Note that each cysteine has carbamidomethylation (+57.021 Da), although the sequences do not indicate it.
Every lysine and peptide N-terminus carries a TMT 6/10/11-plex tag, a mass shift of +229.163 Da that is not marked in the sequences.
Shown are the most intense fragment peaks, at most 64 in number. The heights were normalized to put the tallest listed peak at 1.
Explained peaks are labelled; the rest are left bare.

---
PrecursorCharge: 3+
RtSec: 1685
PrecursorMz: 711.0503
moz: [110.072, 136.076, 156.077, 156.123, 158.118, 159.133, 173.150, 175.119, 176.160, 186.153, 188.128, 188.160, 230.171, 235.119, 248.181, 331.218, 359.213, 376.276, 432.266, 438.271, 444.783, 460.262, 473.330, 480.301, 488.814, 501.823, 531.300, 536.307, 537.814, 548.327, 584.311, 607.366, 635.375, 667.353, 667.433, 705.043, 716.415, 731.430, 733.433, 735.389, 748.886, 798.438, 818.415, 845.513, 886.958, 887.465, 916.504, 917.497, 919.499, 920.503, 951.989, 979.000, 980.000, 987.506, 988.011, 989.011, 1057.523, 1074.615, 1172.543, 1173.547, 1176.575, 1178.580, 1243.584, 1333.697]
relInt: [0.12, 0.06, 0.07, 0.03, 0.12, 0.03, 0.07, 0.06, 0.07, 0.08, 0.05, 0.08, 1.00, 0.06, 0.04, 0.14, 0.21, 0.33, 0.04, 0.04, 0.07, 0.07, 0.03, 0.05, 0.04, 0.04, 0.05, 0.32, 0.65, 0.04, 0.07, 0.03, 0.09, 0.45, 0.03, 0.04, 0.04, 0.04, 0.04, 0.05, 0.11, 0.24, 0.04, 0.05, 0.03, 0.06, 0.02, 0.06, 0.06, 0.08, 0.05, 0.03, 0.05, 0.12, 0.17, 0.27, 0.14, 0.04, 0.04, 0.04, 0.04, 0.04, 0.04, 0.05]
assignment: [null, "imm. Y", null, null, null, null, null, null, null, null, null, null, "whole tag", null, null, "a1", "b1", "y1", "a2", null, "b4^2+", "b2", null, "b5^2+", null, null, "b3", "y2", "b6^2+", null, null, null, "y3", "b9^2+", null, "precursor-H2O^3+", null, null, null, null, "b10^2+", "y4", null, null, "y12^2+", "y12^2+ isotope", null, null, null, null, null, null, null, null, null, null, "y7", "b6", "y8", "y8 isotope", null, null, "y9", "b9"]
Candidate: ETAKADSGDYVCK
Confidence: firm
Modified residues: only the fixed ones; Precursor error: +2.6 ppm; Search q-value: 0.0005; Protein: Titin (Ttn, A2ASS6); Order not fixed by the main ion series: S7-D9

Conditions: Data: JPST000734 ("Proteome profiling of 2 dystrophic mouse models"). The material is from Mus musculus. Experimental condition: strain: C57BL/6 background; material: tibialis anterior muscle; health: mixed: healthy and Duchenne muscular dystrophy models; multiplexed genotypes: wild type, mdx, mdx52 (3 mice each); fraction: IEF fraction 45. For digestion, trypsin was used. Tandem mass spectra were obtained on Q Exactive by means of HCD fragmentation.